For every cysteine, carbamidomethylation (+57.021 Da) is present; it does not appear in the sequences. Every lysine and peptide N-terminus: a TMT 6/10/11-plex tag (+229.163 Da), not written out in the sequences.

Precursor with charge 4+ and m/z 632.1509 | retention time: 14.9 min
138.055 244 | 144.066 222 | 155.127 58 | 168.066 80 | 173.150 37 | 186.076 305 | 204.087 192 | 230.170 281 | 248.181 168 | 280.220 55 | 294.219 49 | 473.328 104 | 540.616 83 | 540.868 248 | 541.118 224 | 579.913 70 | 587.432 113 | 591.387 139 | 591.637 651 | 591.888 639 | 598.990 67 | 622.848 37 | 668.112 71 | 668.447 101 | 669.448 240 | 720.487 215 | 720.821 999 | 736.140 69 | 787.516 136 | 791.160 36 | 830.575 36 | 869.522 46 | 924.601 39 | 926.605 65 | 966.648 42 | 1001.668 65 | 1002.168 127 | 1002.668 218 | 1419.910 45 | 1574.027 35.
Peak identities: no ion series assigned
Best candidate: no confident match
Measured neutral mass: 2524.574 Da

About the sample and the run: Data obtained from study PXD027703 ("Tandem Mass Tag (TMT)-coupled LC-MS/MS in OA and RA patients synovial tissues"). Sample: Homo sapiens. enzyme=trypsin. For these measurements the instrument was Q Exactive and fragmentation was done by HCD.